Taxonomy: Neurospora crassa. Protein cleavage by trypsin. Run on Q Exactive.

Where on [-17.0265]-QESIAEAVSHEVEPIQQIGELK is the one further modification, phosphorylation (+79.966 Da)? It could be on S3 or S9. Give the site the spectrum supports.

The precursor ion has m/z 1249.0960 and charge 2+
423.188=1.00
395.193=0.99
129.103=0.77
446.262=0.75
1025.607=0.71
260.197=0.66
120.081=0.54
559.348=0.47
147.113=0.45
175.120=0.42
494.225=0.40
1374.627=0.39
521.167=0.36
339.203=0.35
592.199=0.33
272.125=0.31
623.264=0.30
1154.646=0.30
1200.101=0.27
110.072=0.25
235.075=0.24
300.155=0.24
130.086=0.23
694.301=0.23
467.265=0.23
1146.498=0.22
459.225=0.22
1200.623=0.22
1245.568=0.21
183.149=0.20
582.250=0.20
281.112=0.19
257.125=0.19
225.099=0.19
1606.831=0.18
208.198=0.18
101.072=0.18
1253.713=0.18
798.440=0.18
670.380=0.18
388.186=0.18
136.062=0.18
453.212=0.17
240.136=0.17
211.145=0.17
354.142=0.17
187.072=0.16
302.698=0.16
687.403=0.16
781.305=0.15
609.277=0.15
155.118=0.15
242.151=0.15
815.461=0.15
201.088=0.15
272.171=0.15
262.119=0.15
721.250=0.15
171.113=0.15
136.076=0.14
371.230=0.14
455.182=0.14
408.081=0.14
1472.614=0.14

The ions b4 at 521.167, b5 at 592.199 and y14 at 1606.831 fit S3 and not S9. The peptide is [-17.0265]-QES[+79.9663]IAEAVSHEVEPIQQIGELK; the site is S3.

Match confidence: 99%
What each peak is:
m/z 147.113: y1
m/z 260.197: y2
m/z 446.262: y4
m/z 559.348: y5
m/z 687.403: y6
m/z 815.461: y7
m/z 1025.607: y9
m/z 1154.646: y10
m/z 1253.713: y11
m/z 1606.831: y14
m/z 408.081: b3
m/z 521.167: b4
m/z 592.199: b5
m/z 721.250: b6
m/z 1472.614: b13
m/z 129.103: y1-H2O
m/z 130.086: y1-NH3
m/z 371.230: y3-H2O
m/z 670.380: y6-NH3
m/z 798.440: y7-NH3
m/z 423.188: b4-H3PO4
m/z 494.225: b5-H3PO4
m/z 623.264: b6-H3PO4
m/z 694.301: b7-H3PO4
m/z 1146.498: b11-H3PO4
m/z 1245.568: b12-H3PO4
m/z 1374.627: b13-H3PO4
m/z 1200.101: prec-H3PO4++
m/z 171.113: int AV
m/z 183.149: int PI-CO
m/z 187.072: int GE
m/z 201.088: int AE
m/z 211.145: int PI
m/z 225.099: int SH
m/z 242.151: int IQ
m/z 257.125: int QQ
m/z 272.125: int AEA
m/z 300.155: int EAV
m/z 339.203: int PIQ
m/z 354.142: int SHE
m/z 453.212: int VSHE
m/z 467.265: int PIQQ
m/z 101.072: imm. Q
m/z 110.072: imm. H